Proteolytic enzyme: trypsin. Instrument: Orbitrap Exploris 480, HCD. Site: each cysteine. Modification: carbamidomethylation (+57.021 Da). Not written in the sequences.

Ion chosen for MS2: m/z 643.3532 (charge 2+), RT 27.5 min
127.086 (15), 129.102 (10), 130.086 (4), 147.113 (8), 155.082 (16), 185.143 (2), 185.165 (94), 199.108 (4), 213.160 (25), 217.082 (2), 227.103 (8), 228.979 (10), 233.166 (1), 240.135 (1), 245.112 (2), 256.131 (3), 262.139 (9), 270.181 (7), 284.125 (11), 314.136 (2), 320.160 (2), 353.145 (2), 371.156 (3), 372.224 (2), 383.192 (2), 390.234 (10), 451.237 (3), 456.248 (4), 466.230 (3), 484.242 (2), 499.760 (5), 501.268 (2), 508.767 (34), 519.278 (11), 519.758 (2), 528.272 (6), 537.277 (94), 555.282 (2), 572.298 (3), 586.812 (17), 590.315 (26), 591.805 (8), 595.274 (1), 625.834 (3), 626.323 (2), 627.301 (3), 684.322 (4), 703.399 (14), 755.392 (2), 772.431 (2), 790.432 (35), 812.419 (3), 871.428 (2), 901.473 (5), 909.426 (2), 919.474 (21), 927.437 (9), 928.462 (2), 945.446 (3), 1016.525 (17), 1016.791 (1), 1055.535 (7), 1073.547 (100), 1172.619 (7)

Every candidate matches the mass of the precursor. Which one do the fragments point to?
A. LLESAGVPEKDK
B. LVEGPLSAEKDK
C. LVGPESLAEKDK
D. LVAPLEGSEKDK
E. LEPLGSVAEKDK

It is C, LVGPESLAEKDK. The b and y ions that match come to 7 for A, 11 for B, 16 for C, 9 for D and 7 for E.

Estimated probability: 99%
What each peak is:
- y(1) +K, 147.113
- y(2) +D, 262.139
- y(3) +K, 390.234
- y(4) +E, 519.278
- y(5) +A, 590.315
- y(6) +L, 703.399
- y(7) +S, 790.432
- y(8) +E, 919.474
- y(9) +P, 1016.525
- y(9)^2, 508.767
- y(10) +G, 1073.547
- y(10)^2, 537.277
- y(11) +V, 1172.619
- y(11)^2, 586.812
- b(2) +LV, 213.160
- b(3) +G, 270.181
- y(1)-H2O, 129.102
- y(1)-NH3, 130.086
- y(2)-NH3, 245.112
- y(3)-H2O, 372.224
- y(4)-H2O, 501.268
- y(5)-H2O, 572.298
- y(8)-H2O^2, 451.237
- y(9)-H2O^2, 499.760
- y(10)-H2O, 1055.535
- y(10)-H2O^2, 528.272
- a(2), 185.165
- internal GP-CO, 127.086
- internal GP, 155.082
- internal PE-CO, 199.108
- internal ES, 217.082
- internal PE, 227.103
- internal GPE, 284.125
- internal PES, 314.136
- internal GPES, 371.156
- internal VGPE, 383.192
- internal PESLAE, 627.301